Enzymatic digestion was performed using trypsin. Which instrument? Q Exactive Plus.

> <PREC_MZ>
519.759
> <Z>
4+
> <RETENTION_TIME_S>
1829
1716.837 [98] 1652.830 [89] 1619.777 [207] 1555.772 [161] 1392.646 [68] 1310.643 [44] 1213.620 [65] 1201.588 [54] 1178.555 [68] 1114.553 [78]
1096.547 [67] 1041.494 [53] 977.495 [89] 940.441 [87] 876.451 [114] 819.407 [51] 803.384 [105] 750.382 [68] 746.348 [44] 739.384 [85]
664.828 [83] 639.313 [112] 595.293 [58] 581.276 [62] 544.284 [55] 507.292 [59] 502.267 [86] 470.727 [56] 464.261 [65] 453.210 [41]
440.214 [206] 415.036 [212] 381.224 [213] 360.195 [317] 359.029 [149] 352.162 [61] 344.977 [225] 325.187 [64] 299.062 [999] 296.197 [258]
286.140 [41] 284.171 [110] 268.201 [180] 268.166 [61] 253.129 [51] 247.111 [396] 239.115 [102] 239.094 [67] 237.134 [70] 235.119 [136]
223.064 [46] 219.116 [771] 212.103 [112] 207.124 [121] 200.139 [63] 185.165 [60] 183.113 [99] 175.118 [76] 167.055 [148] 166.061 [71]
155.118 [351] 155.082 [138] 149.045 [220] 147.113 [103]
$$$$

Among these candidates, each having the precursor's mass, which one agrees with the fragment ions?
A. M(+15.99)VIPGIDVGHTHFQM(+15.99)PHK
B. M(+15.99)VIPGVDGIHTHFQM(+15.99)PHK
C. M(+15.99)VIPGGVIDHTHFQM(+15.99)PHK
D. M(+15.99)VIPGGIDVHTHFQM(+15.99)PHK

D, sequence M(+15.99)VIPGGIDVHTHFQM(+15.99)PHK. How many b and y ions match? 12 for A, 12 for B, 12 for C and 14 for D.

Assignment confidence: confident, 99%
Labelled peaks: y1 (147.113), y2 (284.171), y3 (381.224), y6 (803.384), y7 (940.441), y7^2 (470.727), y8 (1041.494), y9 (1178.555), y10^2 (639.313), y11 (1392.646), y14 (1619.777), y15 (1716.837), b2 (247.111), b3 (360.195), y4-64 (464.261), y6-64 (739.384), y7-64 (876.451), y8-64 (977.495), y9-64 (1114.553), y10-64 (1213.620), y14-64 (1555.772), y15-64 (1652.830), b2-64 (183.113), b3-64 (296.197), b6-64 (507.292), a2 (219.116), PGG internal (212.103), IPG internal (268.166), GID internal (286.140), IPGG internal (325.187), DVH internal (352.162), PGGID internal (440.214), DVHT internal (453.210)